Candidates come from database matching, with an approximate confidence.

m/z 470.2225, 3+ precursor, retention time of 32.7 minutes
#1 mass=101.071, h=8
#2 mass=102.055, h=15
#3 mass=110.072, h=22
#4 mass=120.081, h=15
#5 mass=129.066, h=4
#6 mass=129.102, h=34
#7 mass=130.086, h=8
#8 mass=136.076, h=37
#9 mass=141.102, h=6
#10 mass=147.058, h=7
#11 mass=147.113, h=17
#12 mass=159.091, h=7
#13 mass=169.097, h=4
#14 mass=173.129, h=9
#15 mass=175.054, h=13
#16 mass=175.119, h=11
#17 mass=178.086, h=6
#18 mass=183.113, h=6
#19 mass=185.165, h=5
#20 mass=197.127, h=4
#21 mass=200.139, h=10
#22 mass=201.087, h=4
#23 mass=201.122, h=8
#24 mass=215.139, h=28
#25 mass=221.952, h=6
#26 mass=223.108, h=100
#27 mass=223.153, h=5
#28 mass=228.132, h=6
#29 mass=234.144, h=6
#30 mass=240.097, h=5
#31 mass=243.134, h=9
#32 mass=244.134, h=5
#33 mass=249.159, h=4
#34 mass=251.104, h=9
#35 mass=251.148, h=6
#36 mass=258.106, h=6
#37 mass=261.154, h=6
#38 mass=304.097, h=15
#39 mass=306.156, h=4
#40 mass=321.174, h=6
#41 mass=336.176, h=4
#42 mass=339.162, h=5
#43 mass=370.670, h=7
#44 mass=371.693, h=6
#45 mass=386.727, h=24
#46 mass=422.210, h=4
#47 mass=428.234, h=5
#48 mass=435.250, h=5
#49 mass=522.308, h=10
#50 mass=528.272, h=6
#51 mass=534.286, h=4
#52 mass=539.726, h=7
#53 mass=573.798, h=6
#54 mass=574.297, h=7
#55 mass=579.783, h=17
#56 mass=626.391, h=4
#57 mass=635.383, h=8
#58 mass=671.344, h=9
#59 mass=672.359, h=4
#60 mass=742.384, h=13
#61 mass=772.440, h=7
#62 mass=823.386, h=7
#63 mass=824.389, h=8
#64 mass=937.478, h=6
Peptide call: SYCAEIAHNVSSK, 99%
PTMs: none
Molecular formula: C59H93N17O21S
Calculated monoisotopic mass: 1407.6453 Da
Backbone bonds with an ion: 9 of 12
Protein: Large ribosomal subunit protein eL32 (RPL32, P62910)
Observed mass: 1407.646 Da
Fragment matches:
- a2, 223.108
- imm Y, 136.076
- y1-H2O, 129.102
- internal EI-CO, 215.139
- imm H, 110.072
- y1, 147.113
- y11²⁺, 579.783
- internal CAE, 304.097
- imm E, 102.055
- y7, 742.384
- internal CA, 175.054
- internal EI, 243.134
- b2, 251.104
- y6, 671.344
- y1-NH3, 130.086
- internal CA-CO, 147.058
- y3, 321.174
- y2, 234.144
- y10²⁺, 528.272
- y7²⁺, 371.693
- y8²⁺, 428.234
- y6²⁺, 336.176
- y5, 534.286
- internal AE, 201.087
- internal AHNV, 422.210

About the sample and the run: organism=Homo sapiens. The sample: strain: HEK293; material: cell lysate; extract: GFP-Trap affinity pull-down. Digestion protease: trypsin. Fragmentation: HCD; instrument: Q Exactive HF-X.